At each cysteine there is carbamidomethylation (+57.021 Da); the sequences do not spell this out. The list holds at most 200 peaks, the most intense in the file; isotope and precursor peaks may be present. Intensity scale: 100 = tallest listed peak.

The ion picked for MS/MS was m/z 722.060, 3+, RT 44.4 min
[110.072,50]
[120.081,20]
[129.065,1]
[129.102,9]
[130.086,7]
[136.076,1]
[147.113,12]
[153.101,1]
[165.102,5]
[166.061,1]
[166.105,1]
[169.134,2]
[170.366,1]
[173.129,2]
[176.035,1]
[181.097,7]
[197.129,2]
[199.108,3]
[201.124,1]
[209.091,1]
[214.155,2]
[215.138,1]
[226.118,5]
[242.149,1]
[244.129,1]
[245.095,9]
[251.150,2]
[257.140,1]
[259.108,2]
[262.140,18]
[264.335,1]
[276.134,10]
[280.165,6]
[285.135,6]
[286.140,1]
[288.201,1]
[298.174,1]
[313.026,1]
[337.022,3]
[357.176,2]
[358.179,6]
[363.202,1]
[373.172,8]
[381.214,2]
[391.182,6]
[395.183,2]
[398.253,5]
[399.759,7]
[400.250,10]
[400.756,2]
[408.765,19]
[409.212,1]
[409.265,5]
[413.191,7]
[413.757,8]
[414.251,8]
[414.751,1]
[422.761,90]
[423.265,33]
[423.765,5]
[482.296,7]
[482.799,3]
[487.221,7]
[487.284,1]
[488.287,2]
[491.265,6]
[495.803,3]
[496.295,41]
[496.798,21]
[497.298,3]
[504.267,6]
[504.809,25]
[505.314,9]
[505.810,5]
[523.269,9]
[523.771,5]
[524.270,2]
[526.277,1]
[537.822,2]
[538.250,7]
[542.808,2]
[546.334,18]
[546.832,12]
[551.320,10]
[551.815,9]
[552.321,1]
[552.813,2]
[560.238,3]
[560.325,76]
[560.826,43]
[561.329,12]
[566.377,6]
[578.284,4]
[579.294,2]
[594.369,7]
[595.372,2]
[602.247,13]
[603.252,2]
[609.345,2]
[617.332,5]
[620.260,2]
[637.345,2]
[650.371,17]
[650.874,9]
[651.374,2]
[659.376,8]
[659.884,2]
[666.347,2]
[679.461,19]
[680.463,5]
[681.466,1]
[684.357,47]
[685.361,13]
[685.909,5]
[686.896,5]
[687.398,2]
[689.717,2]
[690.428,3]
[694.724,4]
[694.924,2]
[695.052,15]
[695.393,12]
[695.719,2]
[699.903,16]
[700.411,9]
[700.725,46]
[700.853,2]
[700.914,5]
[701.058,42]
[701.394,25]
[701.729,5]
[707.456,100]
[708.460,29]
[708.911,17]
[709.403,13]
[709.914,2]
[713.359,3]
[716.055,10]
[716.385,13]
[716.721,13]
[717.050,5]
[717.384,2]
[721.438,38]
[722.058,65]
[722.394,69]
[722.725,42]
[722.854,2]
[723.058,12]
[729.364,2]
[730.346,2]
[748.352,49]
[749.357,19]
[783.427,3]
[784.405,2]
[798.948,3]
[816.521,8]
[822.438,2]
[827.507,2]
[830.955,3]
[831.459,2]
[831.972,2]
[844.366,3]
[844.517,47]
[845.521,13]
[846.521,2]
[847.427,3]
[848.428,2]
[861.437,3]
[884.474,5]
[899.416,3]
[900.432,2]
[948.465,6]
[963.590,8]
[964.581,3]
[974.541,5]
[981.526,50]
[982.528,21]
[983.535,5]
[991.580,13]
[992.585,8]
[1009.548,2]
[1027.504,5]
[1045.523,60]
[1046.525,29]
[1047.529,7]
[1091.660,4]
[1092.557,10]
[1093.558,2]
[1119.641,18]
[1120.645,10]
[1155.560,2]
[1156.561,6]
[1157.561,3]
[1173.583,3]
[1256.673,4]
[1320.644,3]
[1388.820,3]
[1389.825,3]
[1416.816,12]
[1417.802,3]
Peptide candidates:
* QIRPVIHFQPTVPM(+15.99)LEDK: 0.98
Monoisotopic mass: 2163.1510 Da
Explained intensity: 80%
From protein: Transmembrane protein 266 (TMEM266, Q2M3C6)
Protein's organism: Homo sapiens
Neutral mass: 2163.158 Da
Stretches of unproven order: Q1-I2, P4-V5, P13-M14
Assigned peaks: 707.456: b6, 422.761: b7++, 560.325: b9++, 722.394: internal-PVIHFQ, 722.058: precursor+++, 1045.523: y9, 110.072: Imm-H, 981.526: y9-CH4SO, 748.352: y6, 684.357: y6-CH4SO, 844.517: b7, 700.725: precursor-CH4SO+++, 560.826: b9++ isotope, 701.058: precursor-CH4SO+++ isotope, 496.295: b8++, 423.265: b7++ isotope, 708.460: b6 isotope, 1046.525: y9 isotope, 701.394: precursor-CH4SO+++ 2nd isotope, 982.528: y9-CH4SO isotope, 496.798: b8++ isotope, 120.081: Imm-F, 679.461: a6, 749.357: y6 isotope, 1119.641: b9, 262.140: y2, 708.911: b12++, 650.371: b11-H2O++, 699.903: b12-H2O++, 716.385: precursor-H2O+++ isotope, 845.521: b7 isotope, 716.721: precursor-H2O+++ 2nd isotope, 991.580: b8, 602.247: internal-PM(+15.99)LED, 685.361: y6-CH4SO isotope, 147.113: y1, 561.329: b9++ 2nd isotope, 1416.816: b12, 716.055: precursor-H2O+++, 551.320: b9-H2O++, 1120.645: b9 isotope, 276.134: internal-FQ, 700.411: b12-H2O++ isotope, 129.102: y1-H2O, 523.269: y9++, 245.095: internal-PM(+15.99), 650.874: b11-H2O++ isotope, 816.521: a7, 963.590: a8, 659.376: b11++, 992.585: b8 isotope, 413.757: b7-H2O++, 373.172: y3-H2O, 414.251: b7-NH3++, 594.369: b5, 487.221: internal-PM(+15.99)LE, 181.097: internal-PT-H2O, 1047.529: y9 2nd isotope, 130.086: y1-NH3, 413.191: internal-HFQ, 391.182: y3, 285.135: internal-HF, 948.465: y8, 491.265: y9-CH4SO++, 504.267: y4, 566.377: a5, 358.179: internal-PM(+15.99)L, 1156.561: y10-NH3, 280.165: internal-PTV-H2O, 423.765: b7++ 2nd isotope, 398.253: b3, 701.729: precursor-CH4SO+++ 3rd isotope, 226.118: internal-QP, 680.463: a6 isotope, 523.771: y9++ isotope, 1027.504: y9-H2O, 884.474: y8-CH4SO, 983.535: y9-CH4SO 2nd isotope, 717.050: precursor-H2O+++ 3rd isotope, 700.914: b12-H2O++ 2nd isotope, 578.284: y10-H2O++, 497.298: b8++ 2nd isotope, 1173.583: y10, 847.427: y7, 830.955: b14++, 783.427: y7-CH4SO, 1388.820: a12, 1320.644: y11, 1157.561: y10-NH3 isotope, 690.428: b6-NH3, 199.108: internal-PT, 1389.825: a12 isotope, 730.346: y6-H2O, 1155.560: y10-H2O, 197.129: internal-PV, 603.252: internal-PM(+15.99)LED isotope, 822.438: b14-NH3++, 524.270: y9++ 2nd isotope, 848.428: y7 isotope, 846.521: b7 2nd isotope, 169.134: internal-PV-CO, 173.129: internal-TV-CO, 214.155: a2, 729.364: y12++, 651.374: b11-H2O++ 2nd isotope, 831.459: b14++ isotope, 251.150: internal-IH, 595.372: b5 isotope, 681.466: a6 2nd isotope, 242.149: b2, 298.174: internal-PTV, 414.751: b7-NH3++ isotope, 526.277: internal-IHFQ, 487.284: b8-H2O++, 257.140: internal-HF-CO, 286.140: internal-HF isotope, 244.129: y2-H2O, 201.124: internal-TV

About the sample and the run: organism=Homo sapiens. Frag. method: HCD.